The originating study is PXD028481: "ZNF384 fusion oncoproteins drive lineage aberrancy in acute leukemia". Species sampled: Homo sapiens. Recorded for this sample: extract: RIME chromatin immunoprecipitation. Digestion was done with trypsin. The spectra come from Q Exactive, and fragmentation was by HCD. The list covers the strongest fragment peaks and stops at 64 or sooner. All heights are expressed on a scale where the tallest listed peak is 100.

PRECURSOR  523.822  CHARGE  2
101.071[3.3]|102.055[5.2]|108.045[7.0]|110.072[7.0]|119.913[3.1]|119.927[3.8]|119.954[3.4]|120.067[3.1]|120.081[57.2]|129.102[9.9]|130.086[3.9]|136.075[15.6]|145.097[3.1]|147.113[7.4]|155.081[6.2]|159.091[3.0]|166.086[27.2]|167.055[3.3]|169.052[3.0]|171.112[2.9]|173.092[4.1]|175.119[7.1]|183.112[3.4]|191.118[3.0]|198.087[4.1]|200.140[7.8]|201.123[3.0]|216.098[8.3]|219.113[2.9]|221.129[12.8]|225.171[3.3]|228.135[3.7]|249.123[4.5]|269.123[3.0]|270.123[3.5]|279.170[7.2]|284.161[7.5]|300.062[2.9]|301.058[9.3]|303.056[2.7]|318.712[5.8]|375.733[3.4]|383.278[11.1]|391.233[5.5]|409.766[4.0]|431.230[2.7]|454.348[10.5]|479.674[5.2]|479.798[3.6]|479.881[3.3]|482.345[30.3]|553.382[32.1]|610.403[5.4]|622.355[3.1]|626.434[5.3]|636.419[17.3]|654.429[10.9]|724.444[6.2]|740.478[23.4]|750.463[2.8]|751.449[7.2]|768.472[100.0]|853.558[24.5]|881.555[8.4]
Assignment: RILVATNLF
Posterior probability: 99%
Theoretical neutral mass: 1045.6284 Da
Explained intensity: 69%
Bond coverage: 6 of 8
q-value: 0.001
Cleavage: one end was not made by the enzyme
Ion assignments:
- immonium F, 120.081
- int. AT-28, 145.097
- int. AT-18, 155.081
- y1, 166.086
- int. VA, 171.112
- int. AT, 173.092
- int. TN-18, 198.087
- int. NL-28, 200.140
- int. TN, 216.098
- int. NL, 228.135
- y2, 279.170
- b6-18^2, 318.712
- b7-18^2, 375.733
- b3, 383.278
- a4, 454.348
- b4, 482.345
- b5, 553.382
- a6, 626.434
- b6-18, 636.419
- b6, 654.429
- a7, 740.478
- b7-18, 750.463
- b7-17, 751.449
- b7, 768.472
- a8, 853.558
- b8, 881.555